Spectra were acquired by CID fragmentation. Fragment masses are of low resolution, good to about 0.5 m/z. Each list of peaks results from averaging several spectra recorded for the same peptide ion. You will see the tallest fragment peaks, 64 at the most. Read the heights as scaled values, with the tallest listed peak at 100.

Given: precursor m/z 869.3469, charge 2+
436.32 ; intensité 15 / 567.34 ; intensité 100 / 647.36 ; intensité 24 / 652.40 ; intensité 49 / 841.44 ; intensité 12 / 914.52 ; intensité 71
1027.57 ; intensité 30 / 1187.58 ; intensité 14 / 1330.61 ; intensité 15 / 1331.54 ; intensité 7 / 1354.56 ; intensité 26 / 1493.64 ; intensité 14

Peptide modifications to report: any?
Yes. Modification entry: phosphorylation on S4 and carbamidomethylation on C5.

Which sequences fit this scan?
GYYS(ph)C(cam)LDFDNLYK (confidence 0.98)

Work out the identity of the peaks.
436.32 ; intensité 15 [n/a] / 567.34 ; intensité 100 [n/a] / 647.36 ; intensité 24 [n/a] / 652.40 ; intensité 49 [y5] / 841.44 ; intensité 12 [b7-H3PO4] / 914.52 ; intensité 71 [y7]
1027.57 ; intensité 30 [y8] / 1187.58 ; intensité 14 [y9] / 1330.61 ; intensité 15 [b11-H3PO4] / 1331.54 ; intensité 7 [b11-H3PO4 13C] / 1354.56 ; intensité 26 [y10] / 1493.64 ; intensité 14 [b12-H3PO4]

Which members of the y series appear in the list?
y5, y7, y8, y9 and y10.

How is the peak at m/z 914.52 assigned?
What appears at m/z 914.52 is y7, namely the last 7 residues (DFDNLYK), charge 1+.